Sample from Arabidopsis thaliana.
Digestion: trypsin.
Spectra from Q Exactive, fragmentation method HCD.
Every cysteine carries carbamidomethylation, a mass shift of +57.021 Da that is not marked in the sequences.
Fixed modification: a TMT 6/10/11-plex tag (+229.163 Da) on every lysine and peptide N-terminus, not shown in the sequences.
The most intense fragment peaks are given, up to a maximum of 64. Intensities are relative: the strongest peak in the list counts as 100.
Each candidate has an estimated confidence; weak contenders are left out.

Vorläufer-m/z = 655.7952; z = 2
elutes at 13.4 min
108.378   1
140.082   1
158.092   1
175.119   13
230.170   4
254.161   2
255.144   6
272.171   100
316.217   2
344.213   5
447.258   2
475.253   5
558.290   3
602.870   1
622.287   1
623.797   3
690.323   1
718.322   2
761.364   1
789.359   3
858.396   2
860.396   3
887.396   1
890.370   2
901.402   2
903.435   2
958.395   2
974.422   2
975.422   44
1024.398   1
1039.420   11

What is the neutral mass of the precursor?
In daltons, 1309.576, from (m/z − 1.00728) × 2.

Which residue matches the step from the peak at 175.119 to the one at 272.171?
The gap amounts to 97.052; the matching residue is proline (P) at residue mass 97.053.

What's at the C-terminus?
R, that is, arginine.

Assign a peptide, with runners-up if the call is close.
NMM[Oxidation]CAADPR
Chance of being right: 0.98

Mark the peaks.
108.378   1 unknown
140.082   1 unknown
158.092   1 y1-NH3
175.119   13 y1
230.170   4 whole tag
254.161   2 y2-H2O
255.144   6 y2-NH3
272.171   100 y2
316.217   2 a1
344.213   5 b1
447.258   2 a2
475.253   5 b2
558.290   3 b3-CH4SO
602.870   1 unknown
622.287   1 b3
623.797   3 precursor-CH4SO 2+
690.323   1 unknown
718.322   2 b4-CH4SO
761.364   1 unknown
789.359   3 b5-CH4SO
858.396   2 unknown
860.396   3 b6-CH4SO
887.396   1 unknown
890.370   2 unknown
901.402   2 unknown
903.435   2 unknown
958.395   2 unknown
974.422   2 unknown
975.422   44 b7-CH4SO
1024.398   1 unknown
1039.420   11 b7

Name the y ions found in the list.
y1 and y2.

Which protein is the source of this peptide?
Tubulin beta-4 chain (TUBB4, P24636), residues 298 to 306 (other genes whose proteins hold it: 14).

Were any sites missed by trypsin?
No missed sites.

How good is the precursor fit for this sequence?
Calc. m/z 655.7963, error -1.6 ppm.